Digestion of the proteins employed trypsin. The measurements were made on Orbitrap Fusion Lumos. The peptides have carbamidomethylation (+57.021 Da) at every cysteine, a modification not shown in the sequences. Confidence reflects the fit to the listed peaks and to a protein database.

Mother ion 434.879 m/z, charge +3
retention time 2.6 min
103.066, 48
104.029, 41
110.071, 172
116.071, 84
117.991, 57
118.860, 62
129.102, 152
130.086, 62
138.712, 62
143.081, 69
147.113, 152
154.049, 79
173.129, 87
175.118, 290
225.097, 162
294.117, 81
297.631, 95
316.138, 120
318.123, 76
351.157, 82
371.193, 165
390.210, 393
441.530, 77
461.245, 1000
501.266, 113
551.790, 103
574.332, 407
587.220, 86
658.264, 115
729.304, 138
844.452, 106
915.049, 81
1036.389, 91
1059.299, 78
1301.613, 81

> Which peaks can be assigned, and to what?
ion	m/z
y1	175.118
y3	390.210
y4	461.245
y5	574.332
y8	844.452
b5	587.220
b5++	294.117
b6	658.264
b7	729.304
int. AA	143.081
int. SH	225.097
immonium H	110.071

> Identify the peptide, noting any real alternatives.
SM(ox)SHQAAIASQR
Match probability: 99%